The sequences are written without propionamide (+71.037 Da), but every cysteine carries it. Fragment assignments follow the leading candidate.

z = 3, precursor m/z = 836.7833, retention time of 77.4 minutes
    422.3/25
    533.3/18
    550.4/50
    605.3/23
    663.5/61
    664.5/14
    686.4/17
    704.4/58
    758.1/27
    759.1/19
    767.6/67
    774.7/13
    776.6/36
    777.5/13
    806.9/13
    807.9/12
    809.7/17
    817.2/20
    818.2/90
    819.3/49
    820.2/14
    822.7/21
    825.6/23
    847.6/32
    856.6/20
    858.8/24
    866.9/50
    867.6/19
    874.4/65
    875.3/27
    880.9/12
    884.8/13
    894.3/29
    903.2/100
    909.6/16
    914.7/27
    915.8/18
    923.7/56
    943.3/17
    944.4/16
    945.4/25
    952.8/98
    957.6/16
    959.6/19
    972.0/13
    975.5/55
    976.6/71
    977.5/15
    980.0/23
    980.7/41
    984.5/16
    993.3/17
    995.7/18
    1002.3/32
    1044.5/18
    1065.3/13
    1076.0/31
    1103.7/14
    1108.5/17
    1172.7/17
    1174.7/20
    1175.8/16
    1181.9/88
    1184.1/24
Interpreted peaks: 422.3 [y(3) +QFK] | 550.4 [y(4) +Q] | 663.5 [y(5) +I] | 776.6 [y(6) +L] | 847.6 [y(7) +A] | 976.6 [y(8) +E] | 767.6 [y(15)++] | 818.2 [y(16)++ +T] | 903.2 [y(18)++ +GL] | 952.8 [y(19)++ +V] | 1002.3 [y(20)++ +V] | 1076.0 [y(21)++ +F] | 605.3 [b(6)] | 704.4 [b(7) +V] | 975.5 [b(10) +GLT] | 1103.7 [b(12) +GA] | 1174.7 [b(13) +A] | 866.9 [b(19)++] | 923.7 [b(20)++ +L] | 1181.9 [b(24)++] | 959.6 [y(8)-NH3] | 686.4 [b(7)-H2O] | 957.6 [b(10)-H2O] | 758.1 [b(17)-H2O++] | 822.7 [b(18)-H2O++] | 914.7 [b(20)-H2O++] | 1172.7 [b(24)-H2O++] | 874.4 [y(17)++ or b(9)] | 664.5 [y(5) isotope] | 777.5 [y(6) isotope] | 977.5 [y(8) isotope] | 1175.8 [b(13) isotope]
Potential peptides:
* AASEFVVGLTGAASATVEALIQQFK, almost certain
Formula: C113H182N28O36
Calculated mass: 2507.3272 Da
Intensity explained: 68%
Bond coverage: 15 of 24
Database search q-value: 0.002
Observed mass: 2507.328 Da

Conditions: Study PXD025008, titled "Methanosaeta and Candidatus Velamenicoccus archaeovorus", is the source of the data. Recorded for this sample: run type: fraction series; organism: Methanosaeta and Candidatus Velamenicoccus archaeovorus (enrichment culture); material: cells; medium: methanogenic medium with limonene as carbon source; fraction: gel slice 01. Digestion protease: trypsin. The instrument was LTQ Orbitrap Velos, and the fragmentation method was CID. Fragment m/z values are accurate only to about 0.5.